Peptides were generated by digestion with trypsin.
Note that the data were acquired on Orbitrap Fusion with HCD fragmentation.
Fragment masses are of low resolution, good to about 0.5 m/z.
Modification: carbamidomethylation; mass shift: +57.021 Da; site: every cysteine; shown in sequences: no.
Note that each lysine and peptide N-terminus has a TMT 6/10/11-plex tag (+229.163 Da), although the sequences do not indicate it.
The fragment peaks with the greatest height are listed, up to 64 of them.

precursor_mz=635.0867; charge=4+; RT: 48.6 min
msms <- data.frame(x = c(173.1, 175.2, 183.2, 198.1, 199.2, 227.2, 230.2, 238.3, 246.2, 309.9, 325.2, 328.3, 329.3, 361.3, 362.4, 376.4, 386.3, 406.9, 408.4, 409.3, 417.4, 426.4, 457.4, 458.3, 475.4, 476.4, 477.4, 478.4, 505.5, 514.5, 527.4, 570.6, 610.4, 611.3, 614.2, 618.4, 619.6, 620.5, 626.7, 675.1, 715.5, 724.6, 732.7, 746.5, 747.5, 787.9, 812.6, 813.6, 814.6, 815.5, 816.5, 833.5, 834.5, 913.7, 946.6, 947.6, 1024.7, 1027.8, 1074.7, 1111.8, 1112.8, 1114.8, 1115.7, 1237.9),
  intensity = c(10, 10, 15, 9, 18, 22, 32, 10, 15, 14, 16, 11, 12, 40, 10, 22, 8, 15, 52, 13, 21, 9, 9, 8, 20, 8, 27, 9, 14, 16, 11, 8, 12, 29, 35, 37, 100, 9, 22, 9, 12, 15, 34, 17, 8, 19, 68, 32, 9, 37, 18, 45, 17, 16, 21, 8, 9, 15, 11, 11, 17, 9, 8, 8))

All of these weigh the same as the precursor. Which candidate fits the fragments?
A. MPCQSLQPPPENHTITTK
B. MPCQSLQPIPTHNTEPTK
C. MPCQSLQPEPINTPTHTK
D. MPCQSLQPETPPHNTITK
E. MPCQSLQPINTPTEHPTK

Choose C, MPCQSLQPEPINTPTHTK.

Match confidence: 99%
Peak identities:
ion	m/z
b1	361.3
b1+i	362.4
y1	376.4
y5²⁺	406.9
y6²⁺	457.4
y2	477.4
y2+i	478.4
y7²⁺	514.5
b3	618.4
y9²⁺	619.6
y4	715.5
y11²⁺	732.7
b4	746.5
b4+i	747.5
y5	812.6
y5+i	813.6
b5-H2O	815.5
b5	833.5
b5+i	834.5
y6	913.7
b6	946.6
b6+i	947.6
y7	1027.8
b7	1074.7
y9	1237.9